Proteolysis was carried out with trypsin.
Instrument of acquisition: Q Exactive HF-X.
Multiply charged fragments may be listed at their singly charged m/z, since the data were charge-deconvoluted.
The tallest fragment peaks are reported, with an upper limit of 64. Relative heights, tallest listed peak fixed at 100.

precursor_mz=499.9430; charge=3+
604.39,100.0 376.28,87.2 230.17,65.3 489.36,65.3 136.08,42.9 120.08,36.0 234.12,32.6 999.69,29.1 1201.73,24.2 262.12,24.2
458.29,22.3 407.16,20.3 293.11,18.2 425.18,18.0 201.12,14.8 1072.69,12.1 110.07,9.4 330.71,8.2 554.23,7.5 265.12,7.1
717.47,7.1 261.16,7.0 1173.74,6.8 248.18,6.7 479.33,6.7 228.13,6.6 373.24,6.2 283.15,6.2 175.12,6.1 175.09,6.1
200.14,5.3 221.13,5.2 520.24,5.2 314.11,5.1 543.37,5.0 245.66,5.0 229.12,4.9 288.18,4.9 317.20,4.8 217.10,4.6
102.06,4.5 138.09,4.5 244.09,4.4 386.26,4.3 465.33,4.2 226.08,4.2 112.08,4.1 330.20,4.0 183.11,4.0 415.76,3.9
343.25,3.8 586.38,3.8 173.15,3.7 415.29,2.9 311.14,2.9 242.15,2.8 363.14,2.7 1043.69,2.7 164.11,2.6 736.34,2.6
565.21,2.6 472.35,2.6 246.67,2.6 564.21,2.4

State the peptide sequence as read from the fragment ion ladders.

The precursor has m/z 499.9430 and charge 3+, which gives a neutral mass of 1496.807 Da.

y-ion ladder, read starting at the C-terminus, from H2O plus a proton (19.018):
y1 376.28: +357.26 = K(+229.16)
y2 489.36: +113.08 = L/I
y3 604.39: +115.03 = D
y4 717.47: +113.08 = L/I
Intact peptide (MH+) less the final y ion: 780.34 = a stretch of undetermined residues

Reading from the N-terminal end, the b series starts at a proton (1.007):
b2 262.12: +261.11 = a gap that fits F + N (order open)
b3 425.18: +163.06 = Y
b4 554.23: +129.05 = E

Joining the ladders at b 554.23 and y 717.47: 227.12 = a gap that fits A + R, or L/I + N, or Q + V (order open)

These steps get as far as (261.11 Da)YE(227.12 Da)LDLK[+229.1629], leaving the gaps open. L stands for leucine or isoleucine, which have the same mass.

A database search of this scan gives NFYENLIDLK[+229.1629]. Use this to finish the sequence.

Gap 261.11 -> NF (261.111)
Gap 227.12 -> NL (227.127)
The peptide's calculated mass is 1496.808 Da.

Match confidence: near certain
Assigned peaks: 604.39 is y_3; 376.28 is y_1; 230.17 is cleaved tag; 489.36 is y_2; 136.08 is immonium Y; 120.08 is immonium F; 234.12 is a_2; 262.12 is b_2; 407.16 is internal YEN; 293.11 is internal YE; 425.18 is b_3; 201.12 is internal ID-CO; 554.23 is b_4; 265.12 is internal YE-CO; 717.47 is y_4; 228.13 is internal NL; 283.15 is internal FY-CO; 200.14 is internal NL-CO; 520.24 is internal YENL; 229.12 is internal ID; 102.06 is immonium E; 244.09 is internal EN; 226.08 is internal EN-H2O; 586.38 is y_3-H2O; 311.14 is internal FY